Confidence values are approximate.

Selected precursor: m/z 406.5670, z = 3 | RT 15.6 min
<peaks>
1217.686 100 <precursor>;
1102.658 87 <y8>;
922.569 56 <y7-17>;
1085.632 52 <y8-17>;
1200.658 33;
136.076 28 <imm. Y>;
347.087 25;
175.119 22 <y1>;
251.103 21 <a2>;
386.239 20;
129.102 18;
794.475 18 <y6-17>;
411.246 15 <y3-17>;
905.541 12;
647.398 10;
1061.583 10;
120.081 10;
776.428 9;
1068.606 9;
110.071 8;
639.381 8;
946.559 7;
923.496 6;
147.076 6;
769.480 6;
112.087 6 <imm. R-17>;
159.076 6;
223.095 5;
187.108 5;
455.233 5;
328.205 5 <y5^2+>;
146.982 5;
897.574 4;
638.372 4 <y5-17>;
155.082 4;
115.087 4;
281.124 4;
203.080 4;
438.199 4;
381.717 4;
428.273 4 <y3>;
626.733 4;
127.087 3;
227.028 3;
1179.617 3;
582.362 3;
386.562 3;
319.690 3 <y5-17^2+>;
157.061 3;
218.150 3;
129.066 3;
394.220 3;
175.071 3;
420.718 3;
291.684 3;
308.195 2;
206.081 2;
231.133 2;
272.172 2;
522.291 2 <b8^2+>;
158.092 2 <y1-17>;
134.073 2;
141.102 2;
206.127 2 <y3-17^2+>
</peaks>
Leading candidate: DYKRNLPRR (prob. 95%)
Modified residues: none
Molecular formula: C52H88N20O14
Precursor error: +0.2 ppm
Cleavages seen: 4 of 8
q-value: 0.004
Source protein: NADH dehydrogenase [ubiquinone] 1 alpha subcomplex subunit 13 (NDUFA13, Q9P0J0)
Protein positions: 20-28
Taxon: Homo sapiens
Residues whose order the peaks leave open: Y2-R4, N5-L6, P7-R8

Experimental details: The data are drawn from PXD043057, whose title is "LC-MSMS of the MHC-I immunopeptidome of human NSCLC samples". Sample origin: Homo sapiens. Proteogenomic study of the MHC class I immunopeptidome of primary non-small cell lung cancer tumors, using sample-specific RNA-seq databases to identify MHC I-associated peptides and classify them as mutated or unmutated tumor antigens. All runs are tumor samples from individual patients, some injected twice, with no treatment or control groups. Sample details: material: lung tumor tissue; clinical group: non-small cell lung carcinoma; extract: MHC class I immunoprecipitation (W6/32), eluted peptides. Digestion: none; peptides measured without protease treatment. The instrument was orbitrap.